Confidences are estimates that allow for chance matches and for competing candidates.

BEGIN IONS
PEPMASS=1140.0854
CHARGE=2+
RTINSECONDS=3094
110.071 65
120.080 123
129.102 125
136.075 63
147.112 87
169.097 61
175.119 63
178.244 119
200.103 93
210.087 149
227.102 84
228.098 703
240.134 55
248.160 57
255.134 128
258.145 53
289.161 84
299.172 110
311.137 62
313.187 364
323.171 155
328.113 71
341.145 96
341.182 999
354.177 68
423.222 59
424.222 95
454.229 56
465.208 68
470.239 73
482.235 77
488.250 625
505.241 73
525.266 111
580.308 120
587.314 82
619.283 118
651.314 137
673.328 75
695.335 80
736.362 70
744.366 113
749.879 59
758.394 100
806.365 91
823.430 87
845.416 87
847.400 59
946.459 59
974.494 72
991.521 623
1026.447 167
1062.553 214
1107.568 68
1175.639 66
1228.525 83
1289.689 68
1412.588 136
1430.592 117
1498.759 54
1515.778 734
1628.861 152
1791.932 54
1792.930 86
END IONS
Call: [Acetyl]-NALFYLPENLAPAKDNFATK
Reliability: very likely
Alternative assignments: none in contention
Modified residues: acetylation on the N-terminus
Share of listed intensity explained: 77%
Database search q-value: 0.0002
Stretches of unproven order: N1-A2, P7-E8, P12-A13, N16-A18
Annotation:
F immonium	120.080
y1-H2O	129.102
Y immonium	136.075
y1	147.112
internal-AP	169.097
a2	200.103
b2-H2O	210.087
internal-PE	227.102
b2	228.098
internal-APA	240.134
y2	248.160
internal-NLA	299.172
internal-FY	311.137
a3	313.187
b3-H2O	323.171
internal-PEN	341.145
b3	341.182
internal-LFY	424.222
internal-LPEN	454.229
b4-H2O	470.239
b4	488.250
internal-KDNF	505.241
internal-PENLA	525.266
y5	580.308
b5	651.314
internal-PAKDNF	673.328
y6	695.335
y14-NH3 2+	749.879
y14 2+	758.394
y7	823.430
y9-NH3	974.494
y9	991.521
y10	1062.553
y11	1175.639
y12	1289.689
y14-NH3	1498.759
y14	1515.778
y15	1628.861
y16	1791.932
y16 13C	1792.930

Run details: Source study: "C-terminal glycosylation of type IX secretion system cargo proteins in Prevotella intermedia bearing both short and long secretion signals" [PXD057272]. The origin of the sample is Prevotella intermedia ATCC 25611 = DSM 20706. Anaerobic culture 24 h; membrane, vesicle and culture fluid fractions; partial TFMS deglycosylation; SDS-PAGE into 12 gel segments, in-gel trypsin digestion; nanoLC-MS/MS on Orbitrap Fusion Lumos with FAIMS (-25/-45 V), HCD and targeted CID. Recorded for this sample: strain: ATCC 25611; medium: brain-heart infusion and tryptic soy broth with hemin, vitamin K and cysteine; time: 24 h growth. The digestion used trypsin. Instrument | Orbitrap Fusion Lumos.